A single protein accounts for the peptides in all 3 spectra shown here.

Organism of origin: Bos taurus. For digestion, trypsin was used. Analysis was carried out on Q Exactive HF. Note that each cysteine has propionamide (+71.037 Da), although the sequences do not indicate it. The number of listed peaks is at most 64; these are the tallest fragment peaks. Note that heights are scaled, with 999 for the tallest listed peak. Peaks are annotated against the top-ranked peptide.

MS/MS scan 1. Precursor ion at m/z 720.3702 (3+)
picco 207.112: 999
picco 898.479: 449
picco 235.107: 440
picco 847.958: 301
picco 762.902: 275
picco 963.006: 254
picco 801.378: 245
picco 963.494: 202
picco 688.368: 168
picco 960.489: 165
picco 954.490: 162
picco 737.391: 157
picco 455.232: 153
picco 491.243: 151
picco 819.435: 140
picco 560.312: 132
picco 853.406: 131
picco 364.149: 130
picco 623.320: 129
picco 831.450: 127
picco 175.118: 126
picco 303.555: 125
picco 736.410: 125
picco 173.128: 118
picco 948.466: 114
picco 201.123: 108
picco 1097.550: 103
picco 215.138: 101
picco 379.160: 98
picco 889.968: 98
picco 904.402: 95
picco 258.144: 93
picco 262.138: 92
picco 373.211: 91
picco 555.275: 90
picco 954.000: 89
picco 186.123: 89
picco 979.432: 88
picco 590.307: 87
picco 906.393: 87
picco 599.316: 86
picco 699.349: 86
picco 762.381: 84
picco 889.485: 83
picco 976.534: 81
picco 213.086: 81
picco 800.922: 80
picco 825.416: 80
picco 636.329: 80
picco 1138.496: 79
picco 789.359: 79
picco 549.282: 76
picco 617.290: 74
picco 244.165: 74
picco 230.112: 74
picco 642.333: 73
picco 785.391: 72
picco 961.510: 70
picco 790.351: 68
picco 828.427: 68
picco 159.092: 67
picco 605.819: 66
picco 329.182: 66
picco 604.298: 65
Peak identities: y2 (262.138), y4 (491.243), y5 (590.307), y7 (831.450), y8 (960.489), y9 (1097.550), y9^2 (549.282), y10^2 (605.819), y13^2 (762.902), y14^2 (819.435), y15^2 (847.958), y16^2 (898.479), y16^3 (599.316), y17^2 (963.006), y17^3 (642.333), b2 (235.107), b3 (364.149), b14^2 (785.391), y16-H2O^2 (889.485), y16-NH3^2 (889.968), y17-H2O^2 (954.000), y17-NH3^2 (954.490), b6-H2O (617.290), a2 (207.112), int VT-CO (173.128), int GK (186.123), int VT (201.123), int TQ (230.112), int KE (258.144), int VTQ (329.182)
First choice: SFETGIGKELHEQLVTQDK - almost certain, 99%

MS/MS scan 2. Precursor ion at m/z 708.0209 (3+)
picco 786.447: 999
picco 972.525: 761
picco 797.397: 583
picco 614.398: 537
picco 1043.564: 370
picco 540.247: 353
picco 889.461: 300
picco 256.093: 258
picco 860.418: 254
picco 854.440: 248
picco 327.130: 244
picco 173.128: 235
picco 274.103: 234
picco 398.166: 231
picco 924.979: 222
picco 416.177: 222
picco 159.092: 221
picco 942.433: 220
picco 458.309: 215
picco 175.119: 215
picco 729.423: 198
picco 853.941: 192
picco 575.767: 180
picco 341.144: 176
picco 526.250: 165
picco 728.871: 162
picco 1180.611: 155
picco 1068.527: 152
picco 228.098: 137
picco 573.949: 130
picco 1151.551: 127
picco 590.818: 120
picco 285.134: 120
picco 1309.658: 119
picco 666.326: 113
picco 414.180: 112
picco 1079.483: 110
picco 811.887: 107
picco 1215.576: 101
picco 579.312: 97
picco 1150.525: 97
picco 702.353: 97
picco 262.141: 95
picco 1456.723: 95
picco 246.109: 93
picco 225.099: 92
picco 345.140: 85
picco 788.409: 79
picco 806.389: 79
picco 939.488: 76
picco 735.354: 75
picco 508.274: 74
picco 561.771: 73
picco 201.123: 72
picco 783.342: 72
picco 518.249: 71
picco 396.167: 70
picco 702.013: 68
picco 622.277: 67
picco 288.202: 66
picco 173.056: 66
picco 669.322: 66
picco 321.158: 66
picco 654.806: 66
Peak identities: y1 (175.119), y2 (288.202), y4 (458.309), y6 (614.398), y7 (729.423), y8 (786.447), y9 (972.525), y10 (1043.564), y11 (1180.611), y11^2 (590.818), y12 (1309.658), y13 (1456.723), y13^2 (728.871), y14^2 (797.397), y15^2 (853.941), y16^2 (889.461), y17^2 (924.979), b2 (173.056), b3 (274.103), b4 (345.140), b5 (416.177), b7 (666.326), b9 (942.433), b10 (1079.483), b10^2 (540.247), b11 (1150.525), b11^2 (575.767), b15^2 (783.342), b3-H2O (256.093), b4-H2O (327.130), b5-H2O (398.166), a3 (246.109), prec-H2O^3 (702.013), int HF (285.134), int HFE-H2O (396.167), int HFE (414.180), W immonium (159.092), prec-H2O^3 isotope (702.353), y15^2 isotope (854.440)
First choice: DGTAAIHFEHAWGDGVAVLR - almost certain, 99%

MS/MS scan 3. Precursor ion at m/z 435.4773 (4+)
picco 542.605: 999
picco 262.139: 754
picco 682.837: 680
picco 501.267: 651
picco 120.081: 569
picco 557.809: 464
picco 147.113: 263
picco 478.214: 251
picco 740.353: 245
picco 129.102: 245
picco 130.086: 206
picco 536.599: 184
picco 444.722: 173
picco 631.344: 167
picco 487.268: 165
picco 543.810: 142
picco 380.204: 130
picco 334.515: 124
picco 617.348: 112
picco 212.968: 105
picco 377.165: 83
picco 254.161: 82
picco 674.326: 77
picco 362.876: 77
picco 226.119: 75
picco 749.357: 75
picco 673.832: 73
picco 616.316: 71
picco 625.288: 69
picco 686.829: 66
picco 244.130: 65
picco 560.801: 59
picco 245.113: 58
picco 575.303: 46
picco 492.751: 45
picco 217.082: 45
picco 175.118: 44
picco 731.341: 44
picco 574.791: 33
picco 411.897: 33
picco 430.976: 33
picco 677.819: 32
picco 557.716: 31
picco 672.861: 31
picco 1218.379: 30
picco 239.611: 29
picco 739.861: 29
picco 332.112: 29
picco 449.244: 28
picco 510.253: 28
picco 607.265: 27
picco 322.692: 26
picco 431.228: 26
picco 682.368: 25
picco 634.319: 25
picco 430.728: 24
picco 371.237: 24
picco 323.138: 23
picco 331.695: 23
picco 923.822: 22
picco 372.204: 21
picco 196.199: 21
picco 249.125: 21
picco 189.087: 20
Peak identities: y1 (147.113), y2 (262.139), y3 (377.165), y3^2 (189.087), y4 (478.214), y4^2 (239.611), y5 (625.288), y11^2 (686.829), y12^3 (510.253), y13^3 (542.605), b8^2 (501.267), b8^3 (334.515), b9^2 (557.809), b9^3 (372.204), b10^2 (631.344), y1-H2O (129.102), y1-NH3 (130.086), y2-H2O (244.130), y2-NH3 (245.113), y5-H2O (607.265), y11-H2O^2 (677.819), b3-H2O^2 (175.118), b8-NH3^2 (492.751), b11-H2O^2 (672.861), prec-H2O^4 (430.976), int TD (217.082), int FT (249.125), int PR (254.161), F immonium (120.081), prec-H2O^4 isotope (431.228)
First choice: LPRPHRDELFTDDK - almost certain, 99%

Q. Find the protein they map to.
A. Carnitine O-palmitoyltransferase 2, mitochondrial (CPT2, Q2KJB7).

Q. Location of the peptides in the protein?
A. SFETGIGKELHEQLVTQDK (86-104), LPRPHRDELFTDDK (226-239), DGTAAIHFEHAWGDGVAVLR (363-382).

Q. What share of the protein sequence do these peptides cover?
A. 8%, that is 53 of 658 residues.